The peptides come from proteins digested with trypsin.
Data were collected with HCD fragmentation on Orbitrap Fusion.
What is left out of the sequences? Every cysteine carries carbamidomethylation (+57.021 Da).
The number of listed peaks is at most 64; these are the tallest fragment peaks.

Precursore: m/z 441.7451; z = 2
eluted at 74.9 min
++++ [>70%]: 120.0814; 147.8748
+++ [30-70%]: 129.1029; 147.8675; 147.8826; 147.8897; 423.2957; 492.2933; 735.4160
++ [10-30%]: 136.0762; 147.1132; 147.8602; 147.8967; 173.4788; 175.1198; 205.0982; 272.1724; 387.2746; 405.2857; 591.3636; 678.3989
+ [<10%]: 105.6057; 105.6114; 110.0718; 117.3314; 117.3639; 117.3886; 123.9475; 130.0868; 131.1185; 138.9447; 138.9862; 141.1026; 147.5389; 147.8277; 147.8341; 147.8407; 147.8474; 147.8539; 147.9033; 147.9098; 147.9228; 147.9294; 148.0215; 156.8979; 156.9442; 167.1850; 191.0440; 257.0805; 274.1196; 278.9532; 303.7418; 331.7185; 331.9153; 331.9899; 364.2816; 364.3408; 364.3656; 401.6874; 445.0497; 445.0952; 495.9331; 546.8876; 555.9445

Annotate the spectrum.
- y1 +R, 175.12
- y4 +FGL, 492.29
- y5 +V, 591.36
- y6 +S, 678.40
- y7 +G, 735.42
- b2 +FG, 205.10
- b3-H2O, 274.12
- imm F, 120.08

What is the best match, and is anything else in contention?
FGSVFGLR 0.99

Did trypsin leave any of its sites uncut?
None present.

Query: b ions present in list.
b2.